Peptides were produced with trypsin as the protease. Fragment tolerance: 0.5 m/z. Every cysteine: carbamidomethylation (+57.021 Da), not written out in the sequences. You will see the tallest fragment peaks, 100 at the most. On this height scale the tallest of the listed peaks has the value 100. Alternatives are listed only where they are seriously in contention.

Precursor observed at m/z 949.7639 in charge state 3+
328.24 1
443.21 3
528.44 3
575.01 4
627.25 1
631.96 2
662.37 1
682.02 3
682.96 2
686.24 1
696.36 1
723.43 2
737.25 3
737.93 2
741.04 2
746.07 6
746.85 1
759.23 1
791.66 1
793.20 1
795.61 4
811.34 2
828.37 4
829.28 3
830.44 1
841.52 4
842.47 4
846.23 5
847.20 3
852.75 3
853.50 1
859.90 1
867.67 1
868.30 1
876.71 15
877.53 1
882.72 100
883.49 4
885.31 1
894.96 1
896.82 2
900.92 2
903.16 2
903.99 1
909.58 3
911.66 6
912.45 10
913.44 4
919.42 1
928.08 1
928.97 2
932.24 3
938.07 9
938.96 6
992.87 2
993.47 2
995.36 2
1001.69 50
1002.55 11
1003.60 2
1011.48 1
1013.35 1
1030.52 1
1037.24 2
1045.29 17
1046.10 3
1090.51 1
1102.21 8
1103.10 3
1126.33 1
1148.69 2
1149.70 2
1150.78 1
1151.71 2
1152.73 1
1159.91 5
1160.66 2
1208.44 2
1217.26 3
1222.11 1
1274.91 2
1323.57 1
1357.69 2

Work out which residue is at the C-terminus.
Arginine, i.e. R.

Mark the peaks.
528.44 (y5); 575.01 (y11 2+); 682.02 (y13 2+); 746.07 (y14 2+); 795.61 (y15 2+); 828.37 (b8-H2O); 846.23 (b8); 847.20 (b8 13C); 852.75 (y16 2+); 876.71 (y25-H2O 3+); 882.72 (y25 3+); 909.58 (y17 2+); 912.45 (y9); 913.44 (y9 13C); 1001.69 (y19 2+); 1045.29 (y20 2+); 1102.21 (y21 2+); 1148.69 (y11); 1149.70 (y11 13C); 1217.26 (y23 2+); 1274.91 (y24 2+)

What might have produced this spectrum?
1. DSPDDDNSPSNNVQTIHVAPTDNAAPR - 99%

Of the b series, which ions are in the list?
b8.